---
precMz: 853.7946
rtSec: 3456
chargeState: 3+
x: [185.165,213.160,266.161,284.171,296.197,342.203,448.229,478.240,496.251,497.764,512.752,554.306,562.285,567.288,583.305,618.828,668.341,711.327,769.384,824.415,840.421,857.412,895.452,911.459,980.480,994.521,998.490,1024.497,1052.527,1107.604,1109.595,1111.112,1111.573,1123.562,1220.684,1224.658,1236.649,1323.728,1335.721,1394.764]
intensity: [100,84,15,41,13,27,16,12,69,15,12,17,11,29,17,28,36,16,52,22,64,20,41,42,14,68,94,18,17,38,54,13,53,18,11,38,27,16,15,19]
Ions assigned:
  284.17 y2 +HK
  496.25 y4 +PD
  567.29 y5 +A
  668.34 y6 +T
  769.38 y7 +T
  840.42 y8 +A
  911.46 y9 +A
  998.49 y10 +S
  1111.57 y11 +L
  1224.66 y12 +L
  1323.73 y13 +V
  1394.76 y14 +A
  1109.60 y22²⁺
  213.16 b2 +LV
  342.20 b3 +E
  1052.53 b10
  1236.65 b12 +LA
  1335.72 b13 +V
  266.16 y2-H2O
  478.24 y4-H2O
  980.48 y10-H2O
  185.17 a2
Assignment: LVEPGPTTEQLAVLLSAATTAPDHK
ID confidence: very strong
Modifications: none
Monoisotopic mass: 2558.3592 Da
Error: +1.1 ppm
Matched intensity: 70%
Source protein: Putative NAD(P)H nitroreductase (FRAAL0061, Q0RUJ5)
Species: Frankia alni
Observed mass: 2558.362 Da
Stretches of unproven order: L1-V2, P4-Q10, P22-D23, H24-K25

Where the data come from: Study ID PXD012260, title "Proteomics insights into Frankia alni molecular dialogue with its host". Organism of origin: Frankia alni ACN14a. Sample conditions: strain: ACN14a. The sample was digested using trypsin. The instrument in this experiment was Q Exactive.